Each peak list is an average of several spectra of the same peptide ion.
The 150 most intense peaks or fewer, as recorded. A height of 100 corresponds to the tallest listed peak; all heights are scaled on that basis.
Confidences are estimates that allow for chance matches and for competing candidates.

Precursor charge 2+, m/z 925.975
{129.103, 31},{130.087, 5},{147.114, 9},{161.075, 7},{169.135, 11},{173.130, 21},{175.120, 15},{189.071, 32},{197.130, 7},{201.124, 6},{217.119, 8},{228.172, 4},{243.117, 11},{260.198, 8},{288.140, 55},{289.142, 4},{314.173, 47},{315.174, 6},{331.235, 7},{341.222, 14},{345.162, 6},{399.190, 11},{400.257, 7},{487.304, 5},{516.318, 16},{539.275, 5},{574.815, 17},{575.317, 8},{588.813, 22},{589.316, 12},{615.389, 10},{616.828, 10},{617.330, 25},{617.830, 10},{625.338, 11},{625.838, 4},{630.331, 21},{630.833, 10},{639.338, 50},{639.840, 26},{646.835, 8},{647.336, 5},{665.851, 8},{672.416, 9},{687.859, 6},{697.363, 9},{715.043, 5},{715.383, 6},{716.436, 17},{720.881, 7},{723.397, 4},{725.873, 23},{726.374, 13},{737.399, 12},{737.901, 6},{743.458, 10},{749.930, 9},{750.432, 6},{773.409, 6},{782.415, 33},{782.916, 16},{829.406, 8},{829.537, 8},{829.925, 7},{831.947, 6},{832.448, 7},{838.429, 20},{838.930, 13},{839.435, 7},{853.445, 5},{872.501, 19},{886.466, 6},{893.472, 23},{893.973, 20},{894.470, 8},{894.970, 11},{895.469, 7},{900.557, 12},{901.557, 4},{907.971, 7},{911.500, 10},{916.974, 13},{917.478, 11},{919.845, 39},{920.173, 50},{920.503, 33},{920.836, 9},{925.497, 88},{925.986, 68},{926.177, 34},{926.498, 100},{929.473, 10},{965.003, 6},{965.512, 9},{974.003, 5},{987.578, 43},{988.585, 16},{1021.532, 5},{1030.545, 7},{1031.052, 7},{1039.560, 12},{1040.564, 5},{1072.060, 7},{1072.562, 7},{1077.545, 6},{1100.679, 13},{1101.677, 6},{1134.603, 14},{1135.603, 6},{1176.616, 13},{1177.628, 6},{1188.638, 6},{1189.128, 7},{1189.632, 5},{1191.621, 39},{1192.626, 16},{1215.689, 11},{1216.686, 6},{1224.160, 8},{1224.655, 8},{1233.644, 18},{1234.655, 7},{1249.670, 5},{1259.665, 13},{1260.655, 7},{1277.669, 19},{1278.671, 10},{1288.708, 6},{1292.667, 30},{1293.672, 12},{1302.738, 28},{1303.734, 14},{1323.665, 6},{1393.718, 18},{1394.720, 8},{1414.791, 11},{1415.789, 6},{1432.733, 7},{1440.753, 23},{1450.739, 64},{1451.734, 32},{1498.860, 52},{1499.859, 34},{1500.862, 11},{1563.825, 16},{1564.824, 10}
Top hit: GMVIGTTGFDEAGKQAIR (0.99)
Modified residues: none | Chemical formula: C79H131N23O26S | Monoisotopic mass: 1849.9356 Da | Explained intensity: 34% | Protein: 4-hydroxy-tetrahydrodipicolinate reductase (dapB, P04036) | Protein positions: 98-115 | Organism: Escherichia coli
Peak annotations:
ion	m/z
p^2 isotope	926.498
p^2	925.986
y14	1450.739
b3	288.140
y11	1191.621
y15^2	782.415
b2	189.071
y14 isotope	1451.734
y12	1292.667
y14^2	725.873
y8	872.501
y13	1393.718
y15	1563.825
y15^2 isotope	782.916
y11 isotope	1192.626
y1	175.120
y10	1134.603
p-18^2	916.974
y14^2 isotope	726.374
y12 isotope	1293.672
p-18^2 isotope	917.478
y15 isotope	1564.824
y7	743.458
y6	672.416
y13^2	697.363
y13 isotope	1394.720
y12^2	646.835
y14-18	1432.733
b17-18^2	829.925
y16^2 isotope	832.448
a2	161.075
y15-18^2	773.409
y10 isotope	1135.603
y16^2	831.947
y12^2 isotope	647.336
y4	487.304
b3 isotope	289.142

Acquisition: This sample is of Escherichia coli origin. Fragmentation | HCD.